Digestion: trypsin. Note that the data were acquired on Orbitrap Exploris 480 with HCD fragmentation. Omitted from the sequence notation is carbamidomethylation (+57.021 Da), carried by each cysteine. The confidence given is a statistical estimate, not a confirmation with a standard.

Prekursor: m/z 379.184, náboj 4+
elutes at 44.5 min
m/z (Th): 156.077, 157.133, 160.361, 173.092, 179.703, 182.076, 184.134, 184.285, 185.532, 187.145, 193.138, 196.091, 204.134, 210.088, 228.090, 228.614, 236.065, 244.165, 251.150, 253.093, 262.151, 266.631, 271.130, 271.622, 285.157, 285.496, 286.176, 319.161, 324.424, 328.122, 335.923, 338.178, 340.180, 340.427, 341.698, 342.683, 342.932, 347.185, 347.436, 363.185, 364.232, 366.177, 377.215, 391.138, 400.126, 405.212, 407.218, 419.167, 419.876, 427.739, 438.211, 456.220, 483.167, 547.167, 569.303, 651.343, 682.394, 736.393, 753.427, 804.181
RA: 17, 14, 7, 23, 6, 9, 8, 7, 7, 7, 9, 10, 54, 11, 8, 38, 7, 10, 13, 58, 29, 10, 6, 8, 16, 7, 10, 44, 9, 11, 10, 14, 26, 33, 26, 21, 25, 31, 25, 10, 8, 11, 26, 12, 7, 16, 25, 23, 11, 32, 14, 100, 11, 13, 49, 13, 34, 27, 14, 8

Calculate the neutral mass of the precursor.
Using (m/z − 1.00728) × 4, the mass is 1512.707 Da.

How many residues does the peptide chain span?
The peptide is 13 residues long.

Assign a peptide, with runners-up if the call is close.
M(+15.99)M(+15.99)DHLTALIHDGK
Assignment confidence: high

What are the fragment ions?
internal-TA 173.092 | y2 204.134 | y4^2 228.614 | internal-HL 251.150 | internal-DH 253.093 | y5^2 285.157 | y8^3 285.496 | internal-LTA 286.176 | y3 319.161 | y6^2 341.698 | parent-64^4 363.185 | internal-LIH 364.232 | internal-DHL 366.177 | y7^2 377.215 | internal-M(+15.99)DH 400.126 | y11^3 407.218 | y8^2 427.739 | y4-18 438.211 | y4 456.220 | b4-64 483.167 | b4 547.167 | y5 569.303 | y6 682.394 | y7-17 736.393 | y7 753.427

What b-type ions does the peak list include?
b4.